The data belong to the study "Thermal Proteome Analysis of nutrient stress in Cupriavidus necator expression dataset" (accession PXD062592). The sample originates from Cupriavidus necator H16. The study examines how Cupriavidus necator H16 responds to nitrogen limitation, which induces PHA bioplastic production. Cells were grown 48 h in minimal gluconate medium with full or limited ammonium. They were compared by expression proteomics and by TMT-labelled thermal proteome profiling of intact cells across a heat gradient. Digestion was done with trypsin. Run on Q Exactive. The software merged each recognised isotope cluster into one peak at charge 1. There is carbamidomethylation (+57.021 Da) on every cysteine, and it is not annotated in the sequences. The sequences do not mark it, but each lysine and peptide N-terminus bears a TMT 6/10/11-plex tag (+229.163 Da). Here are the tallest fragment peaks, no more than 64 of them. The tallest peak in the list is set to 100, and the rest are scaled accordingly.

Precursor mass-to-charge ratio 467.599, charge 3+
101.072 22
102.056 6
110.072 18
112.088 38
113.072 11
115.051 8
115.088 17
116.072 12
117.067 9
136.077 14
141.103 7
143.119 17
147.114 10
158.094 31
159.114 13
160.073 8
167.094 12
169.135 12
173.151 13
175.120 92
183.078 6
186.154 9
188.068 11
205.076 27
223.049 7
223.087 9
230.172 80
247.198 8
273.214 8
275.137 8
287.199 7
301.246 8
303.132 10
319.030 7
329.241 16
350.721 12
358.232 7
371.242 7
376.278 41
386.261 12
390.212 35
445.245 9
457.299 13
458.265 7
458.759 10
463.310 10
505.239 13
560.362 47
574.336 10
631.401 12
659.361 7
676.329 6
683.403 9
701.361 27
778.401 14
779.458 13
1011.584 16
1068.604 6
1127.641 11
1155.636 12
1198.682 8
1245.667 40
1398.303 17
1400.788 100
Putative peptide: VQSRPVDGSAR [very high, 99%]
Molecular formula: C55[13C]4H102N19[15N]O19 | Theoretical neutral mass: 1399.7735 Da | Backbone bonds with an ion: 8 of 10 | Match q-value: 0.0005 | Residues the ladder does not order: S3-R4, P5-V6
Peaks accounted for: 175.120 y(1); 390.212 y(4); 505.239 y(5); 701.361 y(7); 329.241 b(1); 457.299 b(2); 350.721 b(4)²⁺; 1011.584 b(7); 1068.604 b(8); 1155.636 b(9); 158.094 y(1)-NH3; 683.403 b(4)-NH3; 301.246 a(1); 1127.641 a(9); 1400.788 prec; 101.072 imm Q; 112.088 imm R-NH3; 230.172 intact tag